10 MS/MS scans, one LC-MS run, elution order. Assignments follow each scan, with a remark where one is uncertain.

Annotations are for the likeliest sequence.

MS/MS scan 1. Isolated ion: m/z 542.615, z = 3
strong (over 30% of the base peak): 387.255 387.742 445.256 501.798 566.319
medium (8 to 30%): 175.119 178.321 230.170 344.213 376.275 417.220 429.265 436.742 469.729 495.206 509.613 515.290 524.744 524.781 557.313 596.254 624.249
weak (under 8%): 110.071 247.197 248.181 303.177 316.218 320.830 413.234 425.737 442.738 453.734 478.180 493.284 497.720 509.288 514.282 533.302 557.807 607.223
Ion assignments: 445.256 (y5^2) | 501.798 (y6^2) | 566.319 (y7^2) | 387.742 (y4^2) | 230.170 (intact tag) | 344.213 (b1) | 175.119 (y1) | 557.313 (y7-H2O^2) | 436.742 (y5-NH3^2) | 417.220 (y3) | 303.177 (y2) | 493.284 (y6-NH3^2) | 557.807 (y7-NH3^2) | 316.218 (a1)
Match: (tmt)-NC(mmts)ELDK(tmt)NQR selected as M+2 (98%)
Bond coverage: 8 of 8

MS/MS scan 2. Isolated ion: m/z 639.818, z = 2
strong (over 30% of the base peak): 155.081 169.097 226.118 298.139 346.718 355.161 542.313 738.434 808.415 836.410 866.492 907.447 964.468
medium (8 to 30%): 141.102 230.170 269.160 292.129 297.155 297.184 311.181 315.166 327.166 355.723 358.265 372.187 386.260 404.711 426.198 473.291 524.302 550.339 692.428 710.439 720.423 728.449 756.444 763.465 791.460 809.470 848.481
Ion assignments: 542.313 (b4-H3PO4) | 226.118 (int(AGP)) | 836.410 (b6) | 907.447 (b7) | 808.415 (a6) | 964.468 (b8) | 298.139 (y3-NH3) | 155.081 (int(GP)) | 866.492 (b8-H3PO4) | 738.434 (b6-H3PO4) | 355.161 (y4-NH3) | 169.097 (int(PA)) | 809.470 (b7-H3PO4) | 386.260 (b2) | 315.166 (y3) | 297.155 (y3-H2O) | 372.187 (y4) | 426.198 (y5-NH3) | 141.102 (int(PA-CO)) | 473.291 (b3) | 358.265 (a2) | 230.170 (intact tag)
Match: (tmt)-GVSS(ph)PVAGPAQ (99%)
Bond coverage: 5 of 10
Protein's organism: Mus musculus

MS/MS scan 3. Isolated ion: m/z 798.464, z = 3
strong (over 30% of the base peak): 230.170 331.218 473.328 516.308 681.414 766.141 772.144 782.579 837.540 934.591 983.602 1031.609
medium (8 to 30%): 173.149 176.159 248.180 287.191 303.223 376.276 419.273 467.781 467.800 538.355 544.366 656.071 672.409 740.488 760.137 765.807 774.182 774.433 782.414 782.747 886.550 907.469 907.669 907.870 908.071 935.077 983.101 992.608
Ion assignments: 681.414 (b9-H3PO4^2) | 473.328 (y2) | 230.170 (intact tag) | 934.591 (y7) | 331.218 (b1) | 837.540 (y6) | 303.223 (a1) | 740.488 (y5) | 376.276 (y1) | 544.366 (y3) | 765.807 (precursor-H3PO4^3) | 419.273 (y6^2) | 983.101 (y15-H3PO4^2) | 467.800 (y7^2)
Match: (tmt)-TPPPTT(ph)PK(tmt)TPPPVAPK(tmt) (40%); (tmt)-TPPPTTPK(tmt)T(ph)PPPVAPK(tmt) (35%); (tmt)-TPPPT(ph)TPK(tmt)TPPPVAPK(tmt) (15%)
Positional isomers that this scan does not fully resolve.
Protein's organism: Mus musculus

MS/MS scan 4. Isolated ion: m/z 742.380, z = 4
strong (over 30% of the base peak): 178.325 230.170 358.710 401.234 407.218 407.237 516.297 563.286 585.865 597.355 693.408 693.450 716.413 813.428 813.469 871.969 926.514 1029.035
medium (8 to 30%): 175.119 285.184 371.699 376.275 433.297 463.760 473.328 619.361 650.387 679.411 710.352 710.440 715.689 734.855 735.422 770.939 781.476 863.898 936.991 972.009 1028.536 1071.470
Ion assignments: 407.237 (y6^2) | 230.170 (intact tag) | 813.428 (b7) | 813.469 (y6) | 516.297 (b4) | 716.413 (y5) | 926.514 (b8) | 1029.035 (b17-H3PO4^2 iso1) | 358.710 (y5^2) | 871.969 (y13-H3PO4^2) | 585.865 (y7^2) | 376.275 (y1) | 433.297 (y2) | 619.361 (y4) | 1028.536 (b17-H3PO4^2) | 770.939 (y11-H3PO4^2) | 972.009 (y15-H3PO4^2) | 735.422 (y10-H3PO4^2) | 650.387 (y8^2)
Match: (tmt)-GAGTPQ(deam)ALAEDSAS(ph)TEK(tmt)PPGEGK(tmt) (90%)
Bond coverage: 10 of 22
Protein's organism: Mus musculus

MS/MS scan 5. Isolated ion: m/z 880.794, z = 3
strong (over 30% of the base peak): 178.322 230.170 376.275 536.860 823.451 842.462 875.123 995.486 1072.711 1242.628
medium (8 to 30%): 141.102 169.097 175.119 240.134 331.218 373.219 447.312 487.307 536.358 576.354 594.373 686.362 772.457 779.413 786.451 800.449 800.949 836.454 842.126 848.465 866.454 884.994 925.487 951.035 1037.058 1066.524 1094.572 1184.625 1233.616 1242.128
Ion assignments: 230.170 (intact tag) | 376.275 (y1) | 995.486 (b6) | 823.451 (y12^2) | 875.123 (precursor-NH3^3) | 447.312 (y2) | 1066.524 (b7) | 779.413 (y11-NH3^2) | 576.354 (y3)
Match: (tmt)-SK(lac)YEADAIQRTEELEEAK(tmt) (30%)

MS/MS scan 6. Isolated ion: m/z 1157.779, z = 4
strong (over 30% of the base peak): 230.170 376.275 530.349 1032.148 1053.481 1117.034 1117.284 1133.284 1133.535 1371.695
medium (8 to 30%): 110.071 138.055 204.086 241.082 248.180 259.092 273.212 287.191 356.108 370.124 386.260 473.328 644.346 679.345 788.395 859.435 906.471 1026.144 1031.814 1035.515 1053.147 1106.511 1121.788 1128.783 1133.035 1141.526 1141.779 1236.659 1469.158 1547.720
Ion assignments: 230.170 (intact tag) | 530.349 (y3) | 1053.481 (b26^3 iso1) | 1371.695 (y11-H3PO4) | 376.275 (y1) | 679.345 (y4) | 859.435 (b7) | 788.395 (b6) | 906.471 (y6) | 644.346 (b4) | 386.260 (b2) | 1035.515 (y7) | 1053.147 (b26^3) | 287.191 (b1)
Match: (tmt)-GVEEGSAPAGC(mmts)GFRPASSENEEM(ox)K(tmt)TDPGS(ph)IENLC(mmts)PGK(tmt) selected as M+2 (80%)

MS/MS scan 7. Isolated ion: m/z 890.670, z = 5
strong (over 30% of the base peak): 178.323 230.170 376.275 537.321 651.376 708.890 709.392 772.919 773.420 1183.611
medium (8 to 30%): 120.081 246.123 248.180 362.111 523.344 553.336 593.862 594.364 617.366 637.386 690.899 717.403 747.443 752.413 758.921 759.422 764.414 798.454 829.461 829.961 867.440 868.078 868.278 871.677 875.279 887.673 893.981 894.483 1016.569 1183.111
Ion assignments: 773.420 (b10^2 iso1) | 772.919 (b10^2) | 230.170 (intact tag) | 376.275 (y1) | 709.392 (b9^2 iso1) | 708.890 (b9^2) | 537.321 (b6^2) | 1183.611 (y16^2 iso1) | 651.376 (b8^2) | 867.440 (y5) | 829.961 (b11^2 iso1) | 523.344 (y2) | 894.483 (b12^2 iso1) | 594.364 (b7^2 iso1) | 829.461 (b11^2) | 752.413 (y4) | 593.862 (b7^2) | 637.386 (y3) | 798.454 (int(PDEK(tmt)V)) | 893.981 (b12^2) | 1183.111 (y16^2) | 120.081 (imm. F)
Match: (tmt)-K(tmt)AGTQELDDQIQ(deam)ANLPDEK(tmt)VLSEEEIDDNFK(tmt) (65%); (tmt)-K(tmt)AGTQELDDQIQANLPDEK(tmt)VLSEEEIDDNFK(tmt) selected as M+1 (15%); (tmt)-K(tmt)AGTQELDDQ(deam)IQANLPDEK(tmt)VLSEEEIDDNFK(tmt) (5%)
Protein's organism: Mus musculus

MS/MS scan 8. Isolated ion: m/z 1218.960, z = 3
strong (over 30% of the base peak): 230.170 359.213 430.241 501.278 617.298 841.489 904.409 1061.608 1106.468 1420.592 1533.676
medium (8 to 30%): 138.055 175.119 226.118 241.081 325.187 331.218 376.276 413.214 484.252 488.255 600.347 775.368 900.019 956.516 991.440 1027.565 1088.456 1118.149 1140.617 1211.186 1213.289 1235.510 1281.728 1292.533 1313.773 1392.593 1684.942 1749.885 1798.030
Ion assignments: 841.489 (y8) | 230.170 (intact tag) | 1106.468 (b8) | 1420.592 (b11) | 430.241 (y4) | 1061.608 (y17^2) | 904.409 (b6) | 617.298 (b3) | 1533.676 (b12) | 501.278 (y5) | 359.213 (b1) | 226.118 (int(PQ)) | 1235.510 (b9) | 775.368 (b5) | 488.255 (b2) | 1292.533 (b10) | 413.214 (y4-NH3) | 1392.593 (a11) | 325.187 (int(PQV)) | 956.516 (y9) | 175.119 (y1) | 1313.773 (y10) | 1798.030 (y14) | 991.440 (b7) | 1684.942 (y13) | 331.218 (a1) | 1213.289 (precursor-NH3^3) | 1088.456 (b8-H2O) | 600.347 (y6) | 1118.149 (y18^2) | 484.252 (y5-NH3)
Match: (tmt)-EQ(deam)EGTESDEGQLPQVLEELK(tmt)DLQVAPGTR (99%)
Bond coverage: 20 of 28
Protein's organism: Mus musculus

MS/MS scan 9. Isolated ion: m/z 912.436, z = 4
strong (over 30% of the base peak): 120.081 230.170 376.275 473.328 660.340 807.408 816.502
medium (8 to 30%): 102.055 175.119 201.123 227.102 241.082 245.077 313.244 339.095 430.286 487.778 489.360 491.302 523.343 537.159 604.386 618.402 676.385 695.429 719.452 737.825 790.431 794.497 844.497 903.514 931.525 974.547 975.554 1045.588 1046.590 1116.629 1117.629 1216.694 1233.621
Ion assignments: 376.275 (y1) | 230.170 (intact tag) | 816.502 (y5) | 120.081 (imm. F) | 807.408 (b5) | 660.340 (b4) | 430.286 (a2) | 489.360 (y2) | 102.055 (imm. E) | 1233.621 (b9) | 719.452 (y4) | 618.402 (y3)
Match: (tmt)-DLSDFPSLEN(deam)GTGTNDEDELS(ph)LGLPTELK(tmt) selected as M+1 (65%); (tmt)-DLSDFPSLENGTGTN(deam)DEDELS(ph)LGLPTELK(tmt) selected as M+1 (15%); (tmt)-DLSDFPSLENGTGTNDEDELS(ph)LGLPTELK(tmt) selected as M+2 (5%)
Deamidation and a 13C precursor both add about 1 Da.
Protein's organism: Mus musculus

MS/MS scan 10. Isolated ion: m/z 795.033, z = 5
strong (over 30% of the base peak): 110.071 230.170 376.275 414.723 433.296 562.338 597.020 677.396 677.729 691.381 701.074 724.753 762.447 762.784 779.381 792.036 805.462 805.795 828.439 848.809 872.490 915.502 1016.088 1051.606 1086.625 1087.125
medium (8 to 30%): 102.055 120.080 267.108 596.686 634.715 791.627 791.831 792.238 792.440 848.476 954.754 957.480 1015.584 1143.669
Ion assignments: 691.381 (y4) | 562.338 (y3) | 724.753 (b13^3) | 230.170 (intact tag) | 805.795 (b15^3 iso1) | 792.036 (precursor-NH3^5 iso2) | 677.729 (b11^3 iso1) | 701.074 (b12^3) | 414.723 (y5^2) | 828.439 (y5) | 433.296 (y2) | 848.809 (b16^3 iso1) | 762.784 (b14^3 iso1) | 1087.125 (b13^2 iso1) | 110.071 (imm. H) | 376.275 (y1) | 677.396 (b11^3) | 805.462 (b15^3) | 762.447 (b14^3) | 597.020 (b9^3 iso1) | 1086.625 (b13^2) | 1016.088 (b11^2 iso1) | 779.381 (y12^2) | 957.480 (y6) | 848.476 (b16^3) | 791.831 (precursor-NH3^5 iso1) | 102.055 (imm. E) | 792.238 (precursor-NH3^5 iso3) | 791.627 (precursor-NH3^5) | 596.686 (b9^3) | 267.108 (int(EH)) | 1015.584 (b11^2)
Match: (tmt)-K(tmt)QIEQEK(tmt)SELQ(deam)AALEEAEASLEHEEGK(tmt) (35%); (tmt)-K(tmt)QIEQ(deam)EK(tmt)SELQAALEEAEASLEHEEGK(tmt) (30%); (tmt)-K(tmt)Q(deam)IEQEK(tmt)SELQAALEEAEASLEHEEGK(tmt) (25%)
Positional isomers that this scan does not fully resolve.
Protein's organism: Mus musculus

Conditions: Sample source (organism): Mus musculus. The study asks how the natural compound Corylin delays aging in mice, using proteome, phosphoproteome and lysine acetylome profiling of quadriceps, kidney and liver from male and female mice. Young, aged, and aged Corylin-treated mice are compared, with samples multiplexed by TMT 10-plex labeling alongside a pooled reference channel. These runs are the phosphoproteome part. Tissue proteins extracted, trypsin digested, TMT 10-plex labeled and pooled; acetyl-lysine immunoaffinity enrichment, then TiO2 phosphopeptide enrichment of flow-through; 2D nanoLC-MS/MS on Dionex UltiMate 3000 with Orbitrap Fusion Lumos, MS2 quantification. The sample: strain: C57BL/6J; material: quadriceps muscle; extract: TiO2 phosphopeptide enrichment (acetyl-lysine flow-through); sex: female; mixed groups: young, aged, aged + Corylin, pooled reference. The digestion used trypsin. Measured on Orbitrap Fusion Lumos.